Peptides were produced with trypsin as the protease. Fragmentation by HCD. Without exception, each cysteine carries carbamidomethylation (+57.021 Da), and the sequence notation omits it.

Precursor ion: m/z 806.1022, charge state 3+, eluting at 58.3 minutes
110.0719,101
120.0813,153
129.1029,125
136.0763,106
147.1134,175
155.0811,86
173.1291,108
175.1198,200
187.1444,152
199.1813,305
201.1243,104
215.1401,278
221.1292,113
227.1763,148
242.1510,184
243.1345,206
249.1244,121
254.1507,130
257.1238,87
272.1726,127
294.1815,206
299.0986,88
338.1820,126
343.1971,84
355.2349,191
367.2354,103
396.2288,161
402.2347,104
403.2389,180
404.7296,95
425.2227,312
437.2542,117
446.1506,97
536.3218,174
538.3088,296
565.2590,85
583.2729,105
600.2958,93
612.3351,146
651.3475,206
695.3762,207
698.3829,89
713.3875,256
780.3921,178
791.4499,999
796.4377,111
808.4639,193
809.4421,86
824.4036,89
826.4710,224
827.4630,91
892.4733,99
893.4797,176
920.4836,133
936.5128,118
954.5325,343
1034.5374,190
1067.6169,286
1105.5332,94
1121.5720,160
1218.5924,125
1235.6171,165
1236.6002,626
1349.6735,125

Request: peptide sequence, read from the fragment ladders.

The neutral mass is 2415.285 Da for the 3+ precursor at m/z 806.1022.

y series, read from the C-terminus, beginning at water plus a proton (19.018):
y1 147.1134: +128.0956 = K
y2 294.1815: +147.0681 = F
y3 425.2227: +131.0412 = M
y4 538.3088: +113.0861 = L/I
y? 791.4499: +253.1411 = a gap (could be P + R, in either order)
y? 920.4836: +129.0337 = E
y? 1034.5374: +114.0538 = N
y? 1121.5720: +87.0346 = S
y? 1236.6002: +115.0282 = perhaps D
y? 1349.6735: +113.0733 = L/I
Whole peptide (MH+) minus the last y ion: 1066.62 = an unresolved gap

b ions: N-terminus first, starting mass one proton (1.007):
b2 227.1763: +226.1690 = perhaps L/I + L/I
b3 355.2349: +128.0586 = Q
b5 612.3351: +257.1002 = a gap (could be A + W, or C(+57.02) + P, or E + Q, in either order)
b6 713.3875: +101.0524 = T
b7 826.4710: +113.0835 = L/I
b8 954.5325: +128.0615 = Q
b9 1067.6169: +113.0844 = L/I

These steps get as far as [226.1690]Q[257.1002]TLQLL[115.0282]SNE[253.1411]LMFK, leaving the gaps open. Read L as L or I.

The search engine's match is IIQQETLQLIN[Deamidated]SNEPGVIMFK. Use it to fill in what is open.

II weighs 226.168, for the gap of 226.1690.
QE weighs 257.101, for the gap of 257.1002.
N[Deamidated] weighs 115.027, for the gap of 115.0282.
PGV weighs 253.143, for the gap of 253.1411.
Calculated mass 2415.272 Da; observed 2415.285 Da.

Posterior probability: 0.98
Identified fragments: Imm-F = 120.08, y1-H2O+ = 129.10, y1+ = 147.11, internal-PG = 155.08, internal-TL-CO = 187.14, a2+ = 199.18, internal-TL = 215.14, b2+ = 227.18, internal-IQ = 242.15, internal-PGV = 254.15, internal-QQ = 257.12, y2+ = 294.18, internal-TLQ = 343.20, b3+ = 355.23, internal-PGVI = 367.24, y7++ = 396.23, y3+ = 425.22, internal-N[Deamidated]SNE = 446.15, y4+ = 538.31, b5+ = 612.34, b6-H2O+ = 695.38, b6+ = 713.39, y7+ = 791.45, b7-H2O+ = 808.46, b7-NH3+ = 809.44, b7+ = 826.47, y8+ = 920.48, b8-H2O+ = 936.51, b8+ = 954.53, y9+ = 1034.54, b9+ = 1067.62, y10+ = 1121.57, y11-H2O+ = 1218.59, y11+ = 1236.60, y12+ = 1349.67